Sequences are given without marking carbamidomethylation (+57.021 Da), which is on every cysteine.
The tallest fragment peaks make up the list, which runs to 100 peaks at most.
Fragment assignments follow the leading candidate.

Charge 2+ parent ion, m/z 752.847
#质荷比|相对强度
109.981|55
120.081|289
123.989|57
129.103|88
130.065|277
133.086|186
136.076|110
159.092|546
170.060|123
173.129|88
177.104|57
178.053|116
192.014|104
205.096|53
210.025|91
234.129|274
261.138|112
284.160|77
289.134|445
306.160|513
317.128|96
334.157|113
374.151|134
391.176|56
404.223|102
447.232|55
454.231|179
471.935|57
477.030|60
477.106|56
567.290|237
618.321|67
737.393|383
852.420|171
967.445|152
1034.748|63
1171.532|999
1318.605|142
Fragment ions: 120.081 imm. F, 136.076 imm. Y, 159.092 imm. W, 205.096 internal FG, 306.160 a2, 334.157 b2, 391.176 b3, 404.223 y4, 567.290 y5, 737.393 y7, 852.420 y8, 967.445 y9, 1171.532 y11, 1318.605 y12
Proposed peptide: WFGFDDGIYSAAR (confident, 99%)
Share of listed intensity explained: 57%; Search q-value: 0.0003; Observed mass: 1503.679 Da; Order not fixed by the main ion series: G7-I8, S10-R13

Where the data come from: Peptides were produced with trypsin as the protease. Measurements were performed with Orbitrap Fusion as the instrument. Peaks come from MaxQuant's processed lists, in which most multiply charged fragments are given as 1+.